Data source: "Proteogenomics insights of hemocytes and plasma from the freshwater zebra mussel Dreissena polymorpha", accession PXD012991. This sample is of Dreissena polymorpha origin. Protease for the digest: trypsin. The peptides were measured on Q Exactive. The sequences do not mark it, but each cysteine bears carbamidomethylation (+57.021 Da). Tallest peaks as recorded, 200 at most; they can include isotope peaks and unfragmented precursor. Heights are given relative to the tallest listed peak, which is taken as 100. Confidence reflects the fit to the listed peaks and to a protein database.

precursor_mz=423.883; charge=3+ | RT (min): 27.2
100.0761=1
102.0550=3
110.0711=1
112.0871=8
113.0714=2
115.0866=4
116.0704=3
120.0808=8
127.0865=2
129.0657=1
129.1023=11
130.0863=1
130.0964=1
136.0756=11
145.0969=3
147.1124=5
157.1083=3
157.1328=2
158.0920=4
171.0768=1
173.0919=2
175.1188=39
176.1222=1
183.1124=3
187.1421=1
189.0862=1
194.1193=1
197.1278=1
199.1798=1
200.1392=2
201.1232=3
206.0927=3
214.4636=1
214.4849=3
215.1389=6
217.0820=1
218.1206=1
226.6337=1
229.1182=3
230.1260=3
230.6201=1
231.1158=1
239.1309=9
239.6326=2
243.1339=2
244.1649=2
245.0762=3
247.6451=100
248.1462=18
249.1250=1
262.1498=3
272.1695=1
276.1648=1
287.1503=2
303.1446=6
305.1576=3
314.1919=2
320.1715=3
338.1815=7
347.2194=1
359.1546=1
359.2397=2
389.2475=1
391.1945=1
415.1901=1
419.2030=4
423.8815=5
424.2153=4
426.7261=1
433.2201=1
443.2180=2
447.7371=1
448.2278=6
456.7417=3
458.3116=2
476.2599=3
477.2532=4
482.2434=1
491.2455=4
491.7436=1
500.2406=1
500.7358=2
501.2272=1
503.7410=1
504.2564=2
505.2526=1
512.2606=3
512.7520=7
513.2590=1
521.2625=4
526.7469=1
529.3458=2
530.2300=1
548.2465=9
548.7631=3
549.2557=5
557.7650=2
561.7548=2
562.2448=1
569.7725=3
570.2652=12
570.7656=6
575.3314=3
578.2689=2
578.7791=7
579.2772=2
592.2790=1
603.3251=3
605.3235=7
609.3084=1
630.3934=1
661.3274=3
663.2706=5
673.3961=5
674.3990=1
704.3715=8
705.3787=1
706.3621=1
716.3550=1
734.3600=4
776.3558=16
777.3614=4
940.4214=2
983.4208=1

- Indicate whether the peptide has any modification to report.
  The answer is no.

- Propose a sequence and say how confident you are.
  LDEFRDYRR (prob. 0.99)

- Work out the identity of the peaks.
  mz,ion
247.6451,y_3^2
175.1188,y_1
248.1462,y_3^2 13C
776.3558,b_6
570.2652,y_8-NH3^2
136.0756,immonium Y
239.1309,y_3-NH3^2
548.2465,internal DEFR
112.0871,immonium R-NH3
120.0808,immonium F
578.7791,y_8^2
512.7520,y_7-NH3^2
570.7656,y_8-NH3^2 13C
448.2278,y_6-NH3^2
423.8815,p^3
777.3614,b_6 13C
424.2153,p^3 13C
521.2625,y_7^2
419.2030,internal FRD
158.0920,y_1-NH3
477.2532,y_3-NH3
157.1083,y_1-H2O
229.1182,b_2
320.1715,internal YR
245.0762,internal DE
102.0550,immonium E
512.2606,y_7-H2O^2
661.3274,b_5
456.7417,y_6^2
201.1232,a_2
569.7725,y_8-H2O^2
305.1576,y_4^2
314.1919,y_2-NH3
239.6326,y_3-NH3^2 13C
579.2772,y_8^2 13C
217.0820,internal DE-CO
176.1222,y_1 13C
592.2790,y_4-NH3
433.2201,internal EFR
447.7371,y_6-H2O^2
609.3084,y_4

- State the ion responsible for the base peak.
  m/z 247.6451: y_3^2, the last 3 residues (YRR), charge 2+.

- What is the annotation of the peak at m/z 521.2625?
  At m/z 521.2625: y_7^2, corresponding to the last 7 residues (EFRDYRR), charge 2+.